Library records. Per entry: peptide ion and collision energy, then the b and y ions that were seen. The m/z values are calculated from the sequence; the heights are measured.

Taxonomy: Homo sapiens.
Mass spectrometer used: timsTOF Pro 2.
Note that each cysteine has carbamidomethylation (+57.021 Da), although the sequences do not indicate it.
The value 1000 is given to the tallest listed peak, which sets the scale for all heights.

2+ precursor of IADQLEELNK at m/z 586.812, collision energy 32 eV
MZ=261.156|INT=729 "y2"
MZ=374.240|INT=436 "y3"
MZ=428.214|INT=649 "b4"
MZ=503.282|INT=258 "y4"
MZ=541.298|INT=365 "b5"
MZ=632.325|INT=956 "y5"
MZ=670.341|INT=236 "b6"
MZ=745.409|INT=707 "y6"
MZ=799.383|INT=618 "b7"
MZ=873.468|INT=626 "y7"
MZ=912.467|INT=249 "b8"
MZ=988.495|INT=1000 "y8"
MZ=1059.532|INT=631 "y9"

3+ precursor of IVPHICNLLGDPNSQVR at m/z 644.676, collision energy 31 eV
MZ=350.690|INT=353 "y6++"
MZ=402.246|INT=375 "y3"
MZ=417.718|INT=364 "b7++"
MZ=447.271|INT=442 "b4"
MZ=489.278|INT=521 "y4"
MZ=493.257|INT=357 "y9++"
MZ=603.321|INT=583 "y5"
MZ=700.374|INT=940 "y6"
MZ=720.386|INT=457 "b6"
MZ=815.401|INT=387 "y7"
MZ=834.429|INT=576 "b7"
MZ=860.433|INT=282 "y15++"
MZ=872.422|INT=1000 "y8"
MZ=947.513|INT=230 "b8"
MZ=985.506|INT=517 "y9"
MZ=1060.597|INT=327 "b9"

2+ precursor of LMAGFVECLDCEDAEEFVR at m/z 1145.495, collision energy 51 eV
MZ=245.132|INT=809 "b2"
MZ=421.256|INT=667 "y3"
MZ=520.259|INT=559 "b5"
MZ=550.298|INT=1000 "y4"
MZ=619.327|INT=574 "b6"
MZ=748.370|INT=431 "b7"
MZ=750.378|INT=216 "y6"
MZ=865.405|INT=363 "y7"
MZ=994.448|INT=745 "y8"
MZ=1021.485|INT=377 "b9"
MZ=1136.511|INT=490 "b10"
MZ=1154.478|INT=225 "y9"
MZ=1269.505|INT=417 "y10"
MZ=1296.542|INT=255 "b11"
MZ=1382.589|INT=274 "y11"
MZ=1542.620|INT=422 "y12"

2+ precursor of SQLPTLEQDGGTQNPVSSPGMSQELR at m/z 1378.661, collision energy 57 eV
MZ=288.203|INT=442 "y2"
MZ=329.182|INT=53 "b3"
MZ=417.246|INT=453 "y3"
MZ=545.304|INT=621 "y4"
MZ=632.336|INT=384 "y5"
MZ=640.366|INT=363 "b6"
MZ=763.377|INT=689 "y6"
MZ=769.409|INT=205 "b7"
MZ=820.398|INT=721 "y7"
MZ=897.468|INT=274 "b8"
MZ=917.451|INT=821 "y8"
MZ=1004.483|INT=874 "y9"
MZ=1012.495|INT=353 "b9"
MZ=1091.515|INT=705 "y10"
MZ=1126.537|INT=226 "b11"
MZ=1190.583|INT=395 "y11"
MZ=1287.636|INT=1000 "y12"
MZ=1401.679|INT=321 "y13"
MZ=1469.687|INT=237 "b14"
MZ=1665.808|INT=253 "b16"